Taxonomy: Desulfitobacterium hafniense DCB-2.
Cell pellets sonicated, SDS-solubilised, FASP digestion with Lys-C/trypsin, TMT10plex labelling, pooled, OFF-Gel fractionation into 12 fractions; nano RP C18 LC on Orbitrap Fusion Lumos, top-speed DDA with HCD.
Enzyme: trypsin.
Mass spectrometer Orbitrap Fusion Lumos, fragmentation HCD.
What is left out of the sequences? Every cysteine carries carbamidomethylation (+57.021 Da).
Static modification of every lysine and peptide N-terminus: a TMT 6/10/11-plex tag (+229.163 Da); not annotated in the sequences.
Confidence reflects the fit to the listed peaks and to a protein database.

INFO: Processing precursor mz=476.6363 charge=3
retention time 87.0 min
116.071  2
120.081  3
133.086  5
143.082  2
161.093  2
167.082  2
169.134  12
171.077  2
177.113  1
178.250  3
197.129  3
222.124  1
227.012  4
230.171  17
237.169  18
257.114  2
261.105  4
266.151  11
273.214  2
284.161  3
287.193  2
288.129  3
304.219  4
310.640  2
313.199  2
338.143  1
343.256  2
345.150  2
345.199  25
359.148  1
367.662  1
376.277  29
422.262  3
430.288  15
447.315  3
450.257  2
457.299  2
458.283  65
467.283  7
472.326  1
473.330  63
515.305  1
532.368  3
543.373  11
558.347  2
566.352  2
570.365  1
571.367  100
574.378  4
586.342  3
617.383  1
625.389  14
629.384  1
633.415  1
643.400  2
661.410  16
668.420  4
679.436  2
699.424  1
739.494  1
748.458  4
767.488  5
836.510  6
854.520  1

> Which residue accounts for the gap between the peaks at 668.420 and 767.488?
Gap 99.068: valine (V), residue mass 99.068.

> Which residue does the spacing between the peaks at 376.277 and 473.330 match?
Observed difference: 97.053. Matching residue: proline (P). Residue mass: 97.053.

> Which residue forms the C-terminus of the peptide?
Lysine [K].

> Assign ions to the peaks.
{"y1+ +K": 376.277, "y2+ +P": 473.330, "y2++": 237.169, "y3+ +T": 574.378, "y4+ +S": 661.410, "b1+ +D": 345.199, "b2+ +I": 458.283, "b3+ +I": 571.367, "b4+ +P": 668.420, "b5+ +V": 767.488, "b6+ +S": 854.520, "y4-H2O+": 643.400, "b6-H2O+": 836.510, "a2+": 430.288, "a3+": 543.373, "a5+": 739.494, "internal PV-CO": 169.134, "internal PV": 197.129, "internal PVS-H2O": 266.151, "internal PVS": 284.161, "intact tag": 230.171}

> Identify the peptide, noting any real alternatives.
1) DIIPVSTPK | 0.99

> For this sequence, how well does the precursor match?
The calculated m/z equals 476.6340; accordingly, the error equals +4.9 ppm.